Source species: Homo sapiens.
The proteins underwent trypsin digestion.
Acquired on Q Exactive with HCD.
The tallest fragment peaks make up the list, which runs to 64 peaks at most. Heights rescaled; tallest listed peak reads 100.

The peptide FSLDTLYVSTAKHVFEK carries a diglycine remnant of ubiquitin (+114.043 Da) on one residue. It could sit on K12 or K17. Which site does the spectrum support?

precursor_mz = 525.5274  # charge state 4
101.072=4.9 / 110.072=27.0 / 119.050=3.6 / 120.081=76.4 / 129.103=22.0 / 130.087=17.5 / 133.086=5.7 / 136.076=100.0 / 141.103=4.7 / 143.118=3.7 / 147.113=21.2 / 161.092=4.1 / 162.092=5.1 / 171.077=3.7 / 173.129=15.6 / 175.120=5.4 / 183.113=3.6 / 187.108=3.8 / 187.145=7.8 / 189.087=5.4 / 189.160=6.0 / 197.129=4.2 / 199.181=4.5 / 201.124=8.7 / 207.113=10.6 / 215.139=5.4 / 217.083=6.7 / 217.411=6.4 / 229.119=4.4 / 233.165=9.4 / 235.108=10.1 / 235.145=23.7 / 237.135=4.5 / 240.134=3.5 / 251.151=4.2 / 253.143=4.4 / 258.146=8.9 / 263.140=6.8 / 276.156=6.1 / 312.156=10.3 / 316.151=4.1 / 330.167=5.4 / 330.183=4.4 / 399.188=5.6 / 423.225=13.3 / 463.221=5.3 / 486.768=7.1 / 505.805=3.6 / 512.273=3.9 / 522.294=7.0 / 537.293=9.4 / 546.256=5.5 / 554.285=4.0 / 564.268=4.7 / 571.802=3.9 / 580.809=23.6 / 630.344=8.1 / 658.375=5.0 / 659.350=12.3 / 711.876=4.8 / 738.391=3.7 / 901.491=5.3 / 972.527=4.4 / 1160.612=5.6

The position is K12, as in FSLDTLYVSTAK[+114.0429]HVFEK. The observation of y(1) at 147.113, y(3) at 423.225 and y(4) at 522.294 is consistent with K12 and inconsistent with K17.

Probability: 0.99
Fragment assignments: 136.076 -> imm(Y); 120.081 -> imm(F); 110.072 -> imm(H); 235.145 -> int. YV-CO; 580.809 -> y(9)++; 129.103 -> y(1)-H2O; 147.113 -> y(1); 130.087 -> y(1)-NH3; 173.129 -> int. SL-CO; 423.225 -> y(3); 659.350 -> y(5); 207.113 -> a(2); 312.156 -> int. LDT-H2O; 235.108 -> b(2); 537.293 -> y(8)++; 258.146 -> y(2)-H2O; 201.124 -> int. SL; 630.344 -> y(10)++; 187.145 -> int. TL-CO; 486.768 -> y(7)++; 522.294 -> y(4); 263.140 -> int. YV; 217.083 -> int. DT; 276.156 -> y(2); 1160.612 -> y(9); 546.256 -> b(5)-H2O; 330.167 -> int. LDT; 189.087 -> int. ST; 215.139 -> int. TL; 463.221 -> b(4); 901.491 -> y(6); 711.876 -> y(11)++; 564.268 -> b(5); 237.135 -> int. HV; 330.183 -> y(5)++; 972.527 -> y(7); 229.119 -> int. LD; 197.129 -> int. TL-H2O; 161.092 -> int. ST-CO; 316.151 -> int. SLD; 571.802 -> y(9)-H2O++; 187.108 -> int. VS; 171.077 -> int. ST-H2O; 183.113 -> int. SL-H2O